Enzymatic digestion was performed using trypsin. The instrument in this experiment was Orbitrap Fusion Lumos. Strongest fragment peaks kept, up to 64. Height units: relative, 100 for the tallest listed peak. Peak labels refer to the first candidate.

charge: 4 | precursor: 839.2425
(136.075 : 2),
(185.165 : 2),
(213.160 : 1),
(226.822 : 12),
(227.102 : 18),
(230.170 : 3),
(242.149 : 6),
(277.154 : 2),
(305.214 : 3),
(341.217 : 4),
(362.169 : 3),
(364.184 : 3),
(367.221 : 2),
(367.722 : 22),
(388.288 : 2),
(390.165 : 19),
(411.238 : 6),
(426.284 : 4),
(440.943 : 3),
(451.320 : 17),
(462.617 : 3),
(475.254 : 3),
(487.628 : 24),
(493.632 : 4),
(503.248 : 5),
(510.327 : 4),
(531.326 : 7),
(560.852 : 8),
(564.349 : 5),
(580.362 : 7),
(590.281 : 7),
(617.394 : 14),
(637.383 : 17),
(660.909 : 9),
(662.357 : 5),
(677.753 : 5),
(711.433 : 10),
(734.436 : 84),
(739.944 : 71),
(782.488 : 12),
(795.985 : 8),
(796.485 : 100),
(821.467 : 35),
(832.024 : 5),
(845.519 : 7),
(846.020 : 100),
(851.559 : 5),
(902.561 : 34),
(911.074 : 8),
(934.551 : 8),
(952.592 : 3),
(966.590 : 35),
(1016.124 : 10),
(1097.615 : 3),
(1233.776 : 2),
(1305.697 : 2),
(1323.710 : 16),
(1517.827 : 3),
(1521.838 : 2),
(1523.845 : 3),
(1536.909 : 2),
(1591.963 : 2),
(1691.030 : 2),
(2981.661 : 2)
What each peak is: 451.320 y1 +K[TMTpro]; 580.362 y2 +E; 637.383 y3 +G; 734.436 y4 +P; 367.722 y4++; 821.467 y5 +S; 411.238 y5++; 934.551 y6 +L; 1097.615 y7 +Y; 1323.710 y9 +PE; 662.357 y9++; 851.559 b2 +[TMTpro]-NK[TMTpro]; 426.284 b2++; 510.327 b4++ +PA; 560.852 b5++ +T; 1233.776 b6 +L; 617.394 b6++; 660.909 b7++ +S; 711.433 b8++ +T; 739.944 b9++ +G; 1591.963 b10 +L; 796.485 b10++; 1691.030 b11 +V; 846.020 b11++; 902.561 b12++ +I; 966.590 b13++ +Q; 1016.124 b14++ +V; 1305.697 y9-H2O; 185.165 int. LV-CO; 213.160 int. LV; 227.102 int. PE; 242.149 int. IQ; 277.154 int. YL; 341.217 int. VIQ; 364.184 int. YLS; 390.165 int. PEY; 503.248 int. PEYL; 590.281 int. PEYLS; 136.075 imm(Y); 305.214 whole tag
Proposed peptides:
1. [TMTpro]-NK[TMTpro]PATLSTGLVIQVPEYLSPGEK[TMTpro] | 99%
Modified residues: a TMTpro tag on the N-terminus, a TMTpro tag on K2 and a TMTpro tag on K23; Monoisotopic mass: 3352.9428 Da; Mass error: -0.6 ppm; Explained intensity: 84%; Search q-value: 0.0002; Residues whose order the peaks leave open: N1-K2, P3-A4, P15-E16